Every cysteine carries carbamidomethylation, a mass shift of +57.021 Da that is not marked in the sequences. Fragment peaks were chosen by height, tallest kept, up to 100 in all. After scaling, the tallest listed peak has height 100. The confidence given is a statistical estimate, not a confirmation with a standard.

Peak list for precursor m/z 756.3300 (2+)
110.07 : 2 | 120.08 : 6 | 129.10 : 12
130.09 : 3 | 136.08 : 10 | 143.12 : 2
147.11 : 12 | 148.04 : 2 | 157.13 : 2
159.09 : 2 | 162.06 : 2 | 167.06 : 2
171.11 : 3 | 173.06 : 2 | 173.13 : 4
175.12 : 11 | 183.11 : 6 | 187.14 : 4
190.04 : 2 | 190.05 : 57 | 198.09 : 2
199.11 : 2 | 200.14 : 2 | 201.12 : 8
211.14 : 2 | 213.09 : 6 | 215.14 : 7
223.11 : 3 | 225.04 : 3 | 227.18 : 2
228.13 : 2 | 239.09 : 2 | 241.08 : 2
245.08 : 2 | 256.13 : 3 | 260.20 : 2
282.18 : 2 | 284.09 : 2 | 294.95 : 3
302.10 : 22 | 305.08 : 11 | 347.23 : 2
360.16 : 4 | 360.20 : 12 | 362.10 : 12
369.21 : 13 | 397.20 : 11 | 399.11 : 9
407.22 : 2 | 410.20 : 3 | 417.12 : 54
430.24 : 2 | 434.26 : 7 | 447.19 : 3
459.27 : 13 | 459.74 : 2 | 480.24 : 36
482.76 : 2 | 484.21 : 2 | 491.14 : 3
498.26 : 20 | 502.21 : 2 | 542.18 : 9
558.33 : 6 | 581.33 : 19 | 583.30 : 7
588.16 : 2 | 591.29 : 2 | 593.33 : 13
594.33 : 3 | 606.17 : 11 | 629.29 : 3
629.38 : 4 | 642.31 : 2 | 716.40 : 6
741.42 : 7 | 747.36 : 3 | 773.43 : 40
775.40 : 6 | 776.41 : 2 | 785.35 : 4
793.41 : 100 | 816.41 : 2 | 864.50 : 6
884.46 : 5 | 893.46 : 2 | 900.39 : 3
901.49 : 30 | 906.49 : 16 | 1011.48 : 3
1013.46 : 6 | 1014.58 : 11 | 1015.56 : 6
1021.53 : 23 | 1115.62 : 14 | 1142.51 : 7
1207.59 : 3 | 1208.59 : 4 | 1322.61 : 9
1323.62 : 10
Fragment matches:
- 120.08: imm F
- 129.10: y(1)-H2O
- 130.09: y(1)-NH3
- 147.11: y(1)
- 162.06: a(1)
- 190.05: b(1)
- 241.08: b(2)-CH4SO
- 260.20: y(2)
- 284.09: internal DGE-H2O
- 302.10: internal DGE
- 305.08: b(2)
- 347.23: y(3)
- 360.16: internal PDF
- 362.10: b(3)
- 397.20: y(7)²⁺
- 417.12: internal DGED
- 434.26: y(4)
- 447.19: internal PDFS
- 491.14: b(4)
- 542.18: b(5)-CH4SO
- 581.33: y(5)
- 588.16: b(5)-H2O
- 606.17: b(5)
- 775.40: y(7)-H2O
- 793.41: y(7)
- 906.49: y(8)
- 1021.53: y(9)
- 1207.59: y(11)
- 1208.59: y(11)+i
- 1322.61: y(12)
- 1323.62: y(12)+i
Hits:
* (+42.01)-M(+15.99)DGEDIPDFSSLK (near certain)
Chemical formula: C64H98N14O26S; Calculated mass: 1510.6497 Da; Mass error: -2.8 ppm; Share of listed intensity explained: 51%; Neutral mass: 1510.645 Da

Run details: Sampled organism(s): Homo sapiens. Proteins were subjected to digestion with trypsin. The fragments were produced by HCD.